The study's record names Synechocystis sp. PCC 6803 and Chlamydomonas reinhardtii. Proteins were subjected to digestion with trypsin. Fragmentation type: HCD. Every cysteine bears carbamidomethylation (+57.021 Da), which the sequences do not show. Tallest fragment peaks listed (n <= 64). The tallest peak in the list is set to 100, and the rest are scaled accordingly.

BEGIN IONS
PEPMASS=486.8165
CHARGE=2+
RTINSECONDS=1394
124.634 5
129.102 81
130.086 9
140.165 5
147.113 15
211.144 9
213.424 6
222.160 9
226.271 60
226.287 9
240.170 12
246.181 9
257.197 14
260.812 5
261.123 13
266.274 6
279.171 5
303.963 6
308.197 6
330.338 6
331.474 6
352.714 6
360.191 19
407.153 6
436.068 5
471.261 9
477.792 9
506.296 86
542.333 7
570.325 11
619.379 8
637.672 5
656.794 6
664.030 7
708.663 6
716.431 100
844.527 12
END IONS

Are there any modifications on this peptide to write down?
None.

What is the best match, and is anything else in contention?
- KKPLPYVK	confident, 99%

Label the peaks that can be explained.
ion	m/z
y1-H2O	129.102
y1-NH3	130.086
y1	147.113
PL internal	211.144
b2-NH3	240.170
y2	246.181
b2	257.197
PY internal	261.123
PLP internal	308.197
PYV internal	360.191
PLPY internal	471.261
y4	506.296
PLPYV internal	570.325
y5	619.379
y6	716.431
y7	844.527